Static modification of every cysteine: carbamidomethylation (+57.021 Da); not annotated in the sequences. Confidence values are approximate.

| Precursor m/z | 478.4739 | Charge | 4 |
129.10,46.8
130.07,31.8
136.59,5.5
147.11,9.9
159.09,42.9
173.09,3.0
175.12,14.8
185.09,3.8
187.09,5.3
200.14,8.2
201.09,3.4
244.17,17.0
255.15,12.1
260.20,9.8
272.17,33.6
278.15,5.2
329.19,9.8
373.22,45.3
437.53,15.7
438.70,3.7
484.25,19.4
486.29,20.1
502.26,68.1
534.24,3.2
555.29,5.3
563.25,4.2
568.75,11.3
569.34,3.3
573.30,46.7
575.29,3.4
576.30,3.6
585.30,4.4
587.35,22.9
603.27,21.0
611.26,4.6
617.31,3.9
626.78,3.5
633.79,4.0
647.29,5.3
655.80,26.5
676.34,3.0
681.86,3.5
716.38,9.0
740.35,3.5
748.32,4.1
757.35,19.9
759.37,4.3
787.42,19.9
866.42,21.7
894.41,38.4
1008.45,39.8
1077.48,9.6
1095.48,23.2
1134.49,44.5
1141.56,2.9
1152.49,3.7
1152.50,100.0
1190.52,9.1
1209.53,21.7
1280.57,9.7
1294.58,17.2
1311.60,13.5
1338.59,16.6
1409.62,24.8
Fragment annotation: 175.12 (y1+ +R), 272.17 (y2+ +P), 136.59 (y2++), 373.22 (y3+ +T), 502.26 (y4+ +E), 573.30 (y5+ +A), 759.37 (y6+ +W), 603.27 (b5+), 757.35 (b7+ +PG), 894.41 (b8+ +H), 1008.45 (b9+ +N), 1095.48 (b10+ +S), 1152.50 (b11+ +G), 1338.59 (b12+ +W), 1409.62 (b13+ +A), 255.15 (y2-NH3+), 484.25 (y4-H2O+), 555.29 (y5-H2O+), 278.15 (y5-H2O++), 438.70 (b8-H2O++), 1077.48 (b10-H2O+), 1134.49 (b11-H2O+), 866.42 (a8+), 173.09 (internal-AE-CO), 201.09 (internal-AE), 159.09 (Imm-W)
What it could be:
1) TDRETPGHNSGWAETPR (confidence 99%)
PTMs: none
Molecular formula: C79H119N27O29
Precursor mass error: -0.1 ppm
Explained intensity: 63%
Bond coverage: 11 of 16
Precursor neutral mass: 1909.866 Da

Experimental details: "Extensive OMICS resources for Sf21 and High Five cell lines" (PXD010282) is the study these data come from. Species listed for the study: Spodoptera frugiperda and Trichoplusia ni. Sample details: strain: High Five; material: cells; extract: tryptic peptides, high pH reversed-phase prefractionated; method: MaxQuant Andromeda peak list, HCD FTMS. The digesting enzyme was trypsin. The peak lists were processed by MaxQuant, which moves fragments of known charge to their 1+ m/z.